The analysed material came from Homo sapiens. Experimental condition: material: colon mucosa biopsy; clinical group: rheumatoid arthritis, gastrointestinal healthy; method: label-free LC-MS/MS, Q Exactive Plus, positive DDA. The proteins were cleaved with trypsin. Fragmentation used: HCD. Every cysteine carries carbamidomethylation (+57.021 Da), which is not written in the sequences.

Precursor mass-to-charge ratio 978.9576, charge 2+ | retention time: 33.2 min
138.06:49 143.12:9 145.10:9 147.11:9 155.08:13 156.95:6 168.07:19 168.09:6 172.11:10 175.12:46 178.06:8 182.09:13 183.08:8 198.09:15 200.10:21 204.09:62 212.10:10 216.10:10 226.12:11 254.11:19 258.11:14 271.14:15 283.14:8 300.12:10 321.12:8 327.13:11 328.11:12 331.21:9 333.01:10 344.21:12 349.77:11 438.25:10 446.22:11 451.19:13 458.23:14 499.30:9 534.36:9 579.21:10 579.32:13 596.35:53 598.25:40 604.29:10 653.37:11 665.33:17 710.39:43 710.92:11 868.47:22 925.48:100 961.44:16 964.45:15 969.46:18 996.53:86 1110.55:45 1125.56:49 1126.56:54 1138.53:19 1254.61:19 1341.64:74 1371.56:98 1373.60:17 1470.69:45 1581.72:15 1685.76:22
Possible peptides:
* QAASQESEEAGGTGGPPAGVR via the M+1 peak - good, 90%
Elemental formula: C78H126N26O33
Monoisotopic mass: 1954.8981 Da
Explained intensity: 61%
Species: Homo sapiens
Measured neutral mass: 1955.901 Da (M+1 peak)
Residues whose order the peaks leave open: Q1-A2, S4-Q5, G12-T13, P17-A18, G19-V20
Identified fragments:
y1+	175.12
y3+	331.21
y5+	499.30
y6+	596.35
y7+	653.37
y8+	710.39
y10+	868.47
y11+	925.48
y12+	996.53
y13+	1125.56
y14+	1254.61
y15+	1341.64
y16+	1470.69
y18+	1685.76
b2+	200.10
b3+	271.14
y6-NH3+	579.32
y17-NH3+	1581.72
b2-H2O+	182.09
b2-NH3+	183.08
b3-NH3+	254.11
b6-NH3+	598.25
a2+	172.11
parent-H2O++	969.46
int. GP	155.08
int. SQ-H2O	198.09
int. GGP	212.10
int. SQ	216.10
int. PAG	226.12
int. QE	258.11
y13+ M+1	1126.56